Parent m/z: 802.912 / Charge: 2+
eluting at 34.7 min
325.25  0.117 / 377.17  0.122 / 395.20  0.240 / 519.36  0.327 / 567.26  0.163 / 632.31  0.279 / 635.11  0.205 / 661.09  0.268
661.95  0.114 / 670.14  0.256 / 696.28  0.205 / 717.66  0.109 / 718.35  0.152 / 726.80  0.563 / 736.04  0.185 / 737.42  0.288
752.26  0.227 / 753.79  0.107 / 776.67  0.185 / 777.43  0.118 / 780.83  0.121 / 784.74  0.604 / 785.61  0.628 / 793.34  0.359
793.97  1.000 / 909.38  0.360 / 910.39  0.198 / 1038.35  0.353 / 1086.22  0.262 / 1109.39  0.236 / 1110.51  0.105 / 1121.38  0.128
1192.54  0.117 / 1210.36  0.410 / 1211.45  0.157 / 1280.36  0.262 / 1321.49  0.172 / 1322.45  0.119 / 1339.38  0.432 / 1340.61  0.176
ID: MK[+6.0201]ETAENYLGHTAK[+6.0201] 99%
Calculated mass: 1603.8067 Da
Share of listed intensity explained: 65%
Bonds covered: 10 of 13
Protein: Stress-70 protein, mitochondrial (Hspa9, P38647)
Protein positions: 174-187
Neutral mass: 1603.809 Da
Residues the ladder does not order: N7-Y8, G10-H11, T12-A13
Fragment annotation: 793.97 [prec-H2O++]; 726.80 [b13++]; 1339.38 [y12]; 1210.36 [y11]; 909.38 [y8]; 1038.35 [y9]; 519.36 [y5]; 737.42 [y13++]; 632.31 [y6]; 1280.36 [b11]; 1086.22 [b9]; 670.14 [y12++]; 395.20 [b3]; 1109.39 [y10]; 696.28 [b6]; 910.39 [y8 13C]; 1321.49 [y12-H2O]; 567.26 [b5]; 1211.45 [y11 13C]; 377.17 [b3-H2O]; 1322.45 [y12-H2O 13C]; 325.25 [y3]; 1192.54 [y11-H2O]; 1110.51 [y10 13C]

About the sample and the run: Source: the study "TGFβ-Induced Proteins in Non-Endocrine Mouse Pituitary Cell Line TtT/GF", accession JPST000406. The origin of the sample is Mus musculus. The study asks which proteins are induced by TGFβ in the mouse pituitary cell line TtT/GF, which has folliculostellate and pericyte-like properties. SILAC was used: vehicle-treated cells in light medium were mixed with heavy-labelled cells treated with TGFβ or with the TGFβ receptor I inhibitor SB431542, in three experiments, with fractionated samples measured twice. Sample details: strain: TtT/GF; material: cultured cells; silac mix: vehicle (light) and SB431542 TGFβ receptor I inhibitor (heavy); fraction: fraction 14. The digesting enzyme was trypsin. Instrument: LTQ Orbitrap. Fragment masses are of low resolution, good to about 0.5 m/z.